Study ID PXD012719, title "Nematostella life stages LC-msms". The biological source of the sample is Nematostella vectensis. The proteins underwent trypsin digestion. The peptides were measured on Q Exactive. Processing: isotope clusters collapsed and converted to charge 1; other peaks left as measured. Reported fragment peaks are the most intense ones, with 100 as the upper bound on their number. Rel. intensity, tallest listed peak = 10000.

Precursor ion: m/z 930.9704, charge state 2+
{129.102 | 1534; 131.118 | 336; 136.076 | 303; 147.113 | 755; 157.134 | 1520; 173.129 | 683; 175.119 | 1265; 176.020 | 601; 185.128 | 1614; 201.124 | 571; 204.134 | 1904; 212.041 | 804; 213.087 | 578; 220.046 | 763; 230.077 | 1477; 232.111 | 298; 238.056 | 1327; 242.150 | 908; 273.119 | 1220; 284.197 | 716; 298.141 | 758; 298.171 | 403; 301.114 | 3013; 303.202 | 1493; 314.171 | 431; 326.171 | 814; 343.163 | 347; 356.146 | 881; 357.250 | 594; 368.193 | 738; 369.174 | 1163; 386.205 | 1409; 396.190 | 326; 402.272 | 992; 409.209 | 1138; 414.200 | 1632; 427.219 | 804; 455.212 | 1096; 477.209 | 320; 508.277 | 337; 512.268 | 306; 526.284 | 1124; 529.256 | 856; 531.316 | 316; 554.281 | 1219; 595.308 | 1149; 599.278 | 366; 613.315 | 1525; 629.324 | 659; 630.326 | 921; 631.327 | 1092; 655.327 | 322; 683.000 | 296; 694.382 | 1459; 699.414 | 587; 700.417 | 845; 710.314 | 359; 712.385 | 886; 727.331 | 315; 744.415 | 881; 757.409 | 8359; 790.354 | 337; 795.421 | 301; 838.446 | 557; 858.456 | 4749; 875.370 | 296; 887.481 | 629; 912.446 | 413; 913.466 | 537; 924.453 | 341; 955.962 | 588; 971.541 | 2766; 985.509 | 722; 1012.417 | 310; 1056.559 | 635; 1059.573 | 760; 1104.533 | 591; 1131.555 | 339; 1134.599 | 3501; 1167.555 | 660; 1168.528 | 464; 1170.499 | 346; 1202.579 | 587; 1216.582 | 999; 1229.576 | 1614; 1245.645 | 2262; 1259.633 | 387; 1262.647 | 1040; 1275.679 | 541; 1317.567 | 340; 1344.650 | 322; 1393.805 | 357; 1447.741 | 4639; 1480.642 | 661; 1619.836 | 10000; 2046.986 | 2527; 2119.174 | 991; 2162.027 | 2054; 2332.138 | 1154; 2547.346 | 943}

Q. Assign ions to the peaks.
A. 147.113 y1 +K | 204.134 y2 +G | 303.202 y3 +V | 402.272 y4 +V | 531.316 y5 +E | 757.409 y7 +PE | 858.456 y8 +T | 971.541 y9 +L | 1134.599 y10 +Y | 1447.741 y13 +GQQ | 230.077 b3 +GGD | 301.114 b4 +A | 414.200 b5 +L | 599.278 b7 +GQ | 727.331 b8 +Q | 1104.533 b11 +YLT | 129.102 y1-H2O | 1245.645 y11-NH3 | 396.190 b5-H2O | 710.314 b8-NH3 | 273.119 a4 | 386.205 a5 | 242.150 int(ALG) | 356.146 int(PEE) | 455.212 int(PEEV) | 477.209 int(GQQY) | 554.281 int(PEEVV) | 136.076 immonium Y

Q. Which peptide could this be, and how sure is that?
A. GGDALGQQYLTPEEVVGK
Certainty: very high, 99%

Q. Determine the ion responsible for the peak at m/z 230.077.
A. Assignment for m/z 230.077: b3, i.e. the first 3 residues (GGD), charge 1+.

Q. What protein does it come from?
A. Uridine 5'-monophosphate synthase (NEMVEDRAFT_v1g81583, A7RH78), residues 418 to 435.

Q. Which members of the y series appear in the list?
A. y1, y2, y3, y4, y5, y7, y8, y9, y10 and y13.

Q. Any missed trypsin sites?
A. Zero missed sites.